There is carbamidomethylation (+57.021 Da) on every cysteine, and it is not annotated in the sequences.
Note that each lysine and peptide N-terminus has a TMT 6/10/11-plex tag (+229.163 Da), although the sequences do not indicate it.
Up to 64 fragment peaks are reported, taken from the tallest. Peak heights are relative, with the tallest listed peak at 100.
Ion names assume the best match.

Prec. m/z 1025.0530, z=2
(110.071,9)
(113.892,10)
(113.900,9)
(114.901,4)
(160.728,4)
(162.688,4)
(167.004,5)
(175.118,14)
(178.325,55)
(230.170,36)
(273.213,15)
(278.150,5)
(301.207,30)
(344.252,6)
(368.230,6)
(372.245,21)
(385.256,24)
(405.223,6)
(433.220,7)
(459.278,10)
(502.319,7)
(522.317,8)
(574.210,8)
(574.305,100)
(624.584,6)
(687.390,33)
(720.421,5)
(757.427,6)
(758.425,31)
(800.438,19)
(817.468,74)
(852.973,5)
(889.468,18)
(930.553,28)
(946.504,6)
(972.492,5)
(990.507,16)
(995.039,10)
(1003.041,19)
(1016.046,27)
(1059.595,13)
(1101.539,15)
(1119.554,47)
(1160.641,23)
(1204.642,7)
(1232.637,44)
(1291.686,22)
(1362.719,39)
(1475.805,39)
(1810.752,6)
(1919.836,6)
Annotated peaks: H immonium at 110.071, y1 at 175.118, intact tag at 230.170, a1 at 273.213, b1 at 301.207, a2 at 344.252, y3-NH3 at 368.230, b2 at 372.245, y3 at 385.256, int(PPTH) at 433.220, b3 at 459.278, y4 at 522.317, b4 at 574.305, b5 at 687.390, y6 at 720.421, b6 at 758.425, y7-NH3 at 800.438, y7 at 817.468, b7 at 889.468, y8 at 930.553, b8 at 990.507, p-H2O++ at 1016.046, y9 at 1059.595, b9-H2O at 1101.539, b9 at 1119.554, y10 at 1160.641, a10 at 1204.642, b10 at 1232.637, y11 at 1291.686, y12 at 1362.719, y13 at 1475.805
Proposed peptide: AASDIAMTELPPTHPIR
Match probability: 99%
Modified residues: only the fixed ones
Chemical formula: C87[13C]4H150N23[15N]O27S
Calculated mass: 2048.0928 Da
Mass error: -0.6 ppm
Explained intensity: 81%
Bonds covered: 14 of 16
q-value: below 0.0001
Protein match: 14-3-3 protein epsilon (YWHAE, P62258)
Protein positions: 154-170
Neutral mass: 2048.091 Da
Stretches of unproven order: P12-T13, P15-I16

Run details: In terms of species, the sample is from Homo sapiens. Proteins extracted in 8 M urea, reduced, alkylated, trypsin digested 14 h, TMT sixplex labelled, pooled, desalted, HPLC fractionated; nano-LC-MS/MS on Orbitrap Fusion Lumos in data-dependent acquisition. Recorded for this sample: material: cultured cells. The enzyme used for digestion was trypsin. MS instrument: Orbitrap Fusion Lumos | fragmentation: HCD.